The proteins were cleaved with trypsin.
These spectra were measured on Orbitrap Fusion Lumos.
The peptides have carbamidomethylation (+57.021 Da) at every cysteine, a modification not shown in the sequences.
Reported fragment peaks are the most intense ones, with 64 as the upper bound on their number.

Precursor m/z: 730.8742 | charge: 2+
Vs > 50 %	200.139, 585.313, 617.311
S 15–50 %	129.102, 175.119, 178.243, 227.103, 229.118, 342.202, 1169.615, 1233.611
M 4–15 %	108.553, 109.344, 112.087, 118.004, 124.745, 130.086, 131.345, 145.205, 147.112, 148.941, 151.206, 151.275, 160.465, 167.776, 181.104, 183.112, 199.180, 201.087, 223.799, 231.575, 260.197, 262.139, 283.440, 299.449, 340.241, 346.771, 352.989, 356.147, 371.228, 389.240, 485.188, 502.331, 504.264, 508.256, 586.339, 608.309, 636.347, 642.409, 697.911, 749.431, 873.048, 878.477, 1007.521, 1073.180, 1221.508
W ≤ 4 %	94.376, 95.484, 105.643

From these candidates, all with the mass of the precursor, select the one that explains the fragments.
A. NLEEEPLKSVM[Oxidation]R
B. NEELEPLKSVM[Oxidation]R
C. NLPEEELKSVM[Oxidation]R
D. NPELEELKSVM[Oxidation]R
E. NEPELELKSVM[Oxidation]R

Selected: C, NLPEEELKSVM[Oxidation]R.

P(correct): 99%
Marked peaks: 175.12 y1; 508.26 y4; 636.35 y5; 749.43 y6; 878.48 y7; 1007.52 y8; 504.26 y8^2; 1233.61 y10; 617.31 y10^2; 1169.62 y10-64; 585.31 y10-64^2; 608.31 y10-18^2; 200.14 a2; 356.15 int(PEE); 371.23 int(ELK); 485.19 int(PEEE); 112.09 imm(R-17)